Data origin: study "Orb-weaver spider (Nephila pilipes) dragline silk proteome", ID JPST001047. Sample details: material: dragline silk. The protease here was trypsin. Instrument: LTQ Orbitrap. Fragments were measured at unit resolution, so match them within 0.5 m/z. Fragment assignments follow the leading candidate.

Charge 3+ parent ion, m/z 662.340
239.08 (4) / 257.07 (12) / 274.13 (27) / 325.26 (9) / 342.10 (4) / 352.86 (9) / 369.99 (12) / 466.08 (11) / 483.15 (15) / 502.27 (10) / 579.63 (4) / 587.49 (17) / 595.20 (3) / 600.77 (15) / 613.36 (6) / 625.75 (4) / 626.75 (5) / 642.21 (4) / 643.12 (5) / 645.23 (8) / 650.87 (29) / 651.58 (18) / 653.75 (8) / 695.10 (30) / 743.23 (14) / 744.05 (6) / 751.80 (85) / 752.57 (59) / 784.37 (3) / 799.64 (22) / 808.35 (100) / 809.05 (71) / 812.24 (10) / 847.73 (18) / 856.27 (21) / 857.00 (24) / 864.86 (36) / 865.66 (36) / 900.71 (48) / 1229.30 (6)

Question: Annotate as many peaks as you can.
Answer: 239.08 = b3-H2O | 257.07 = b3 or y2-NH3 | 274.13 = y2 | 342.10 = a4 | 369.99 = b4 | 466.08 = b5-NH3 | 483.15 = b5 | 502.27 = y9 2+ | 587.49 = y11 2+ | 600.77 = y17 3+ | 613.36 = b12 2+ | 651.58 = y12 2+ | 695.10 = y13 2+ | 751.80 = y14 2+ | 784.37 = a8 | 808.35 = y15 2+ | 812.24 = b8 | 847.73 = b17-H2O 2+ or b17-NH3 2+ | 864.86 = y16 2+ | 900.71 = y17 2+

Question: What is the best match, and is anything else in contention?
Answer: ANALINSQGINEGAKDDVR
Est. probability: 99%